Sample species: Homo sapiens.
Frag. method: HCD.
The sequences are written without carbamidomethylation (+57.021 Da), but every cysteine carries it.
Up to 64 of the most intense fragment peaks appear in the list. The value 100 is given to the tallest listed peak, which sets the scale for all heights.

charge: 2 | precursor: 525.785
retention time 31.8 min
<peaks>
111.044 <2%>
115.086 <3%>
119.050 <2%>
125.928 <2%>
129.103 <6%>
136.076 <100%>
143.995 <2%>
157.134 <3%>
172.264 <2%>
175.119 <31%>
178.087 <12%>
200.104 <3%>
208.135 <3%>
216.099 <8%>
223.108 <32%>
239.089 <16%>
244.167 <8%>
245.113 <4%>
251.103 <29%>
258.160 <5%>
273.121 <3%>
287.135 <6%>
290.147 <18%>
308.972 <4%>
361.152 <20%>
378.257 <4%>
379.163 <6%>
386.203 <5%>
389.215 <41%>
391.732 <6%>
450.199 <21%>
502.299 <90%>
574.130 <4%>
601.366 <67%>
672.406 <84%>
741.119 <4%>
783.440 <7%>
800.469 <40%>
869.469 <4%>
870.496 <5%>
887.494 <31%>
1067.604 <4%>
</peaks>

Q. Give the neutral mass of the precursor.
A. The calculation (m/z − 1.00728) × 2 returns 1049.555 Da.

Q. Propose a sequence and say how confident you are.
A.
1. YSQAVLVDR 99%

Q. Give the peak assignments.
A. 136.076 = immonium Y, 175.119 = y_1, 200.104 = internal QA, 216.099 = internal SQ, 223.108 = a_2, 251.103 = b_2, 273.121 = y_2-NH3, 287.135 = internal SQA, 290.147 = y_2, 361.152 = b_3-H2O, 379.163 = b_3, 386.203 = internal SQAV, 389.215 = y_3, 391.732 = y_7-H2O 2+, 450.199 = b_4, 502.299 = y_4, 601.366 = y_5, 672.406 = y_6, 783.440 = y_7-NH3, 800.469 = y_7, 887.494 = y_8